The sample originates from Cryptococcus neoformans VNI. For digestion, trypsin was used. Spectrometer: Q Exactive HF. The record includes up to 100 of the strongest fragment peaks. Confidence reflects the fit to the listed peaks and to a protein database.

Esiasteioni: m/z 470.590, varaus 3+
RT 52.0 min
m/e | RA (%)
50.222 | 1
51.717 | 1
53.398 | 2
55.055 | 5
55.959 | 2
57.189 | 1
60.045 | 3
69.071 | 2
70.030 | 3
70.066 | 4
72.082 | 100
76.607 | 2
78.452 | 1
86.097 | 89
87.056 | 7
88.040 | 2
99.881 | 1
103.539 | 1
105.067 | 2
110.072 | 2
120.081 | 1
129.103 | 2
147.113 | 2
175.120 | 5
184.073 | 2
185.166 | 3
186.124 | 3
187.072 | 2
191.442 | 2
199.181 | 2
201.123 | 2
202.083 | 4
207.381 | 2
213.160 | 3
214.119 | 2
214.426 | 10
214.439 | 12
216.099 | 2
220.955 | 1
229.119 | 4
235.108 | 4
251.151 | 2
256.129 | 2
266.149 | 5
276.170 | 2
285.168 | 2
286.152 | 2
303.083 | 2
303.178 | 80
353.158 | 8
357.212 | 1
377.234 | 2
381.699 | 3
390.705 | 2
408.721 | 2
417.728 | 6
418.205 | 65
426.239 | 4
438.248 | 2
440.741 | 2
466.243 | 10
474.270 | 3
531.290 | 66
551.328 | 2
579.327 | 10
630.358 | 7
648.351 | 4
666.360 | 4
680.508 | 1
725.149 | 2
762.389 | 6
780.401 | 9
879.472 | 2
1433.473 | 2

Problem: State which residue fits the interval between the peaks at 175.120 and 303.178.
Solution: A difference of 128.058 is observed; it matches glutamine (Q), residue mass 128.059.

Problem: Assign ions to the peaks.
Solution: 175.120 = y1, 303.178 = y2, 418.205 = y3, 531.290 = y4, 266.149 = y4^2, 630.358 = y5, 216.099 = b2, 353.158 = b3, 466.243 = b4, 579.327 = b5, 666.360 = b6, 780.401 = b7, 390.705 = b7^2, 879.472 = b8, 285.168 = y2-H2O, 286.152 = y2-NH3, 648.351 = b6-H2O, 762.389 = b7-H2O, 381.699 = b7-H2O^2, 60.045 = a1, 438.248 = a4, 551.328 = a5, 184.073 = internal SN-H2O, 185.166 = internal VI-CO, 186.124 = internal NV-CO, 201.123 = internal LS, 202.083 = internal SN, 213.160 = internal VI, 214.119 = internal NV, 229.119 = internal ID, 251.151 = internal HI, 72.082 = V immonium, 86.097 = L/I immonium, 87.056 = N immonium, 88.040 = D immonium, 110.072 = H immonium

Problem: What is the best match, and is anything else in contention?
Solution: SQHILSNVIDQR
Match confidence: firm
Runners-up: none close

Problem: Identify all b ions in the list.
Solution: b2, b3, b4, b5, b6, b7 and b8.